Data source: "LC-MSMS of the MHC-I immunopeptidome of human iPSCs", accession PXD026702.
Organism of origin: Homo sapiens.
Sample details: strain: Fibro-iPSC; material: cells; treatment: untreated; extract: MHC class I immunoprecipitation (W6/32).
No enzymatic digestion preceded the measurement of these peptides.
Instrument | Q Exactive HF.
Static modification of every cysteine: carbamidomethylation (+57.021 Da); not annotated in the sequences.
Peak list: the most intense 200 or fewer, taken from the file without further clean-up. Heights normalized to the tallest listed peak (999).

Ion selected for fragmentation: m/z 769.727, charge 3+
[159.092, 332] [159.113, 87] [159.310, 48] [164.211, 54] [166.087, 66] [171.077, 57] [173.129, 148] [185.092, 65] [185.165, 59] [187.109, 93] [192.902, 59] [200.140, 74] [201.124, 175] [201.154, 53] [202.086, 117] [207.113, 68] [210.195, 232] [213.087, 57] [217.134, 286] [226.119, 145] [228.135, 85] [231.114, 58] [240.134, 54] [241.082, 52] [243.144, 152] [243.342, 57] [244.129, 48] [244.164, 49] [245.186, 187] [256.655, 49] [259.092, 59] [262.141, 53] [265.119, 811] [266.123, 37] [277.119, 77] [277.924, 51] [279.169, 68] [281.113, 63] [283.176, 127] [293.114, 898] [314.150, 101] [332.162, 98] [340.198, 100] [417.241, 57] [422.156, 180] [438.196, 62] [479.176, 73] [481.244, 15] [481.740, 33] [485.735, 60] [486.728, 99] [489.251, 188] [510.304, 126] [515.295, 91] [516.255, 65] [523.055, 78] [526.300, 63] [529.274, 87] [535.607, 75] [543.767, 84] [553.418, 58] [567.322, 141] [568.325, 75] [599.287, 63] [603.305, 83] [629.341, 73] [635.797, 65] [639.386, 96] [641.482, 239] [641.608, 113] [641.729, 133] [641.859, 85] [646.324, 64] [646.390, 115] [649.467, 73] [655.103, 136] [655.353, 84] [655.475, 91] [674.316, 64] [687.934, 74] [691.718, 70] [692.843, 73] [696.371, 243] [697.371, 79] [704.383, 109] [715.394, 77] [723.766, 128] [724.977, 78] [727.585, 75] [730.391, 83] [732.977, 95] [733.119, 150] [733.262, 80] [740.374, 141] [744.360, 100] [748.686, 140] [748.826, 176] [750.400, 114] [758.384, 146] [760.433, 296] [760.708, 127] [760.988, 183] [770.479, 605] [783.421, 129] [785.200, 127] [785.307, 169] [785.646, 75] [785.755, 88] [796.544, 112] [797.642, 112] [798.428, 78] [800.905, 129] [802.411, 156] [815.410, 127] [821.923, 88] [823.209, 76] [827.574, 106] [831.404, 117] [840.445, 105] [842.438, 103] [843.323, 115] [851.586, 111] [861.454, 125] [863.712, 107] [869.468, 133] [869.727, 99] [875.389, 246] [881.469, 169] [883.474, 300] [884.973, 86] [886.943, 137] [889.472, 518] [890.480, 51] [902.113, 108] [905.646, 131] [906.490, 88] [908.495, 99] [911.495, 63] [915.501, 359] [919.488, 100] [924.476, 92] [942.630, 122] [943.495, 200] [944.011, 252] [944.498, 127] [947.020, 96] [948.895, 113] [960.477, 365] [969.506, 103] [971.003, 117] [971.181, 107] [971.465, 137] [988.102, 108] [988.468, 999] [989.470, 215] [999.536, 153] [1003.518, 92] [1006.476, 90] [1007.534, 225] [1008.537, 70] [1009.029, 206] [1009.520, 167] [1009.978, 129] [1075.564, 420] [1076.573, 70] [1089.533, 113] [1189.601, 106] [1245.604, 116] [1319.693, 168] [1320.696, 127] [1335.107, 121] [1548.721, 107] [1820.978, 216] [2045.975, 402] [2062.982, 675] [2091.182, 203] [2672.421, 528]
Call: YEEGPGKNLPFSVENKWSLL
Certainty: 90%
Elemental formula: C107H159N25O32
Monoisotopic mass: 2306.1583 Da
Intensity explained: 36%
Cleavages seen: 10 of 19
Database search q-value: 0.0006
Measured neutral mass: 2306.159 Da
Stretches of unproven order: Y1-E2, P5-N8, P10-F11, S12-V13, K16-S18
Annotated peaks:
- 988.47: b9
- 293.11: b2
- 265.12: a2
- 2062.98: b18
- 889.47: y7
- 1075.56: y9
- 2045.98: b18-NH3
- 960.48: a9
- 159.09: imm(W)
- 760.43: y6
- 875.39: b8
- 989.47: b9 13C
- 943.50: y17(2+)
- 245.19: y2
- 422.16: b3
- 1319.69: y11
- 999.54: y18-NH3(2+)
- 971.47: b9-NH3
- 886.94: b16-NH3(2+)
- 283.18: internal-PGK
- 1320.70: y11 13C
- 510.30: internal-PGKNL
- 831.40: b15(2+)
- 646.39: y5
- 314.15: internal-PFS-H2O
- 340.20: internal-GPGK
- 332.16: internal-PFS
- 515.30: internal-KWSL
- 906.49: y16-NH3(2+)
- 603.31: y10-NH3(2+)
- 479.18: b4
- 629.34: y17(3+)
- 1076.57: y9 13C
- 516.26: internal-NKWS
- 674.32: internal-PFSVEN
- 438.20: b8(2+)
- 485.74: b9-H2O(2+)
- 890.48: y7 13C
- 266.12: a2 13C